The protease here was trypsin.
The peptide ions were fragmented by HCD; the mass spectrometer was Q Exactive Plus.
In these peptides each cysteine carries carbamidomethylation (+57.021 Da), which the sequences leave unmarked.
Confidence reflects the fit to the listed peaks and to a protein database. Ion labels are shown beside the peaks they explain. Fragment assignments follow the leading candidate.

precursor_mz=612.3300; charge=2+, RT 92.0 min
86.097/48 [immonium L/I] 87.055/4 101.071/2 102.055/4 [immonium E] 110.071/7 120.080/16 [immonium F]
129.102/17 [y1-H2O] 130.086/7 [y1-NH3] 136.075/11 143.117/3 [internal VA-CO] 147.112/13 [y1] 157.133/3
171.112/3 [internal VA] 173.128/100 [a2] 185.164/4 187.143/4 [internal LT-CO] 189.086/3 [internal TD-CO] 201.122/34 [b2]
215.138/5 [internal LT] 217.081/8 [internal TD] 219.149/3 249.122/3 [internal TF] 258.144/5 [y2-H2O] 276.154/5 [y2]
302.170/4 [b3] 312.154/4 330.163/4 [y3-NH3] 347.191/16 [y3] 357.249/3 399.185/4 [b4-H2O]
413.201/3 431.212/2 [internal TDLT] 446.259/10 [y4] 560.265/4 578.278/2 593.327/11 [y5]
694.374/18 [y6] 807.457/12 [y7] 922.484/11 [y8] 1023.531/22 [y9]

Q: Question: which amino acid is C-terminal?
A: Residue: lysine (K).

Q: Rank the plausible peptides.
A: SLTDLTFVAEK, almost certain, 99%

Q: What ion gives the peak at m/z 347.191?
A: The peak at m/z 347.191 is assigned to y3, which represents the last 3 residues (AEK), charge 1+.

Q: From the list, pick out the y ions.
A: y1, y2, y3, y4, y5, y6, y7, y8 and y9.

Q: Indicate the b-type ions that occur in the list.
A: b2 and b3.